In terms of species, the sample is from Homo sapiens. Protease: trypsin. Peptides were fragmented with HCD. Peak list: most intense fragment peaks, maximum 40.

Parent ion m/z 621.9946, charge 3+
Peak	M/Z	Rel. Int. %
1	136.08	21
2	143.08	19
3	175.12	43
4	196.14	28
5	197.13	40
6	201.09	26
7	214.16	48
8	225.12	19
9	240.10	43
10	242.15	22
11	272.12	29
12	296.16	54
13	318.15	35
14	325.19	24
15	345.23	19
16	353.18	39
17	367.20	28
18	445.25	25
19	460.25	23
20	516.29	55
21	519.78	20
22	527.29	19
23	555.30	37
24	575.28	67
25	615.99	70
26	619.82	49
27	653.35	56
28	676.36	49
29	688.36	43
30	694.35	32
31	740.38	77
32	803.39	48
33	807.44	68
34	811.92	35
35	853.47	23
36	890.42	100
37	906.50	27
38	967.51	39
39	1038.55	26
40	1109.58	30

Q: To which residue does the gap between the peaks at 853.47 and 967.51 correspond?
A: The interval measures 114.04 and matches asparagine (N), residue mass 114.04.

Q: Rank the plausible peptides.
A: QLAAELEAANLSHAAAQR
Confidence: 0.99
Competing matches: -

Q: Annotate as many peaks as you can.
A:
- y7, 740.38
- prec-H2O(3+), 615.99
- y6, 653.35
- y5, 516.29
- b3-NH3, 296.16
- y12(2+), 619.82
- y13(2+), 676.36
- a2, 214.16
- y1, 175.12
- y9, 967.51
- y11(2+), 555.30
- y16(2+), 811.92
- y11, 1109.58
- AAE internal, 272.12
- b4-NH3, 367.20
- AE internal, 201.09
- y10, 1038.55
- y4, 445.25
- y8, 853.47
- b2, 242.15
- y10(2+), 519.78
- AA internal, 143.08
- b2-NH3, 225.12

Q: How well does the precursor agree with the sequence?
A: The mass error is +1.1 ppm, as the calculated m/z is 621.9939.